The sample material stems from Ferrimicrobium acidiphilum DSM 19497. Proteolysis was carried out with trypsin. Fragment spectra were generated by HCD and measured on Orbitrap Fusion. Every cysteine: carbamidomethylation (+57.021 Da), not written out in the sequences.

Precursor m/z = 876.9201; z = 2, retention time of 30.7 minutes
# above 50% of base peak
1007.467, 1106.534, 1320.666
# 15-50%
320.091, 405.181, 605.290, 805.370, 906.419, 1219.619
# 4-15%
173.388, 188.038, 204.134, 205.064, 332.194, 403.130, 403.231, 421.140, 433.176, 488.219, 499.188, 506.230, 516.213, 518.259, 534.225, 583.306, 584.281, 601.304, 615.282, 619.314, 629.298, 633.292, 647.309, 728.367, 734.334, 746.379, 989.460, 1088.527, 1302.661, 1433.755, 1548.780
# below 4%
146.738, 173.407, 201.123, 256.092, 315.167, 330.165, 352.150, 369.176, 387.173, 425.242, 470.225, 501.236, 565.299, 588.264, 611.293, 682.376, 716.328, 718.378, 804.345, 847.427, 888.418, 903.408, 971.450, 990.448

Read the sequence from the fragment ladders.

Since the precursor at m/z 876.9201 has charge 2+, its neutral mass is 1751.826 Da.

In the y series, reading runs from the C-terminus and begins at water plus a proton (19.018):
y2 204.134: +185.116 = a mass that would fit G + K
y3 332.194: +128.060 = Q
y4 403.231: +71.037 = A
y5 518.259: +115.028 = D
y6 605.290: +87.031 = S
y7 734.334: +129.044 = E
y8 805.370: +71.036 = A
y9 906.419: +101.049 = T
y10 1007.467: +101.048 = T
y11 1106.534: +99.067 = V
y12 1219.619: +113.085 = L/I
y13 1320.666: +101.047 = T
y14 1433.755: +113.089 = L/I
y15 1548.780: +115.025 = D
Taking the last y ion from MH+ leaves 204.05 = a mass that would fit G + M(+15.99)

b series (read from the N-terminus; start 1.007, a proton):
b2 205.064: +204.057 = a mass that would fit G + M(+15.99)
b3 320.091: +115.027 = D
b4 433.176: +113.085 = L/I
b5 534.225: +101.049 = T
b6 647.309: +113.084 = L/I
b7 746.379: +99.070 = V
b8 847.427: +101.048 = T

Putting the steps together: (204.057 Da)DLTLVTTAESDAQ(185.116 Da). This is not a full sequence. I and L are not distinguished.

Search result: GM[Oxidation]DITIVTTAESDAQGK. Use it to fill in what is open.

204.057 = GM[Oxidation] (calculated 204.057)
185.116 = GK (calculated 185.116)
Its calculated mass is 1751.825 Da, and the precursor gives 1751.826.

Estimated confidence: high
Peak identities: 1106.534 (y11); 1007.467 (y10); 1320.666 (y13); 320.091 (b3); 1219.619 (y12); 906.419 (y9); 805.370 (y8); 405.181 (a4); 605.290 (y6); 734.334 (y7); 534.225 (b5); 629.298 (b6-H2O); 205.064 (b2); 433.176 (b4); 516.213 (b5-H2O); 403.231 (y4); 647.309 (b6); 1548.780 (y15); 518.259 (y5); 728.367 (b7-H2O); 619.314 (a6); 204.134 (y2); 506.230 (a5); 746.379 (b7); 332.194 (y3); 1302.661 (y13-H2O); 1088.527 (y11-H2O); 989.460 (y10-H2O); 601.304 (y12-H2O++); 1433.755 (y14); 583.306 (b6-CH4SO); 470.225 (b5-CH4SO); 682.376 (b7-CH4SO); 330.165 (internal DIT); 716.328 (y7-H2O); 990.448 (y10-NH3); 256.092 (b3-CH4SO); 847.427 (b8); 718.378 (a7); 501.236 (y5-NH3); 315.167 (y3-NH3); 588.264 (y6-NH3); 201.123 (internal VT); 369.176 (b4-CH4SO)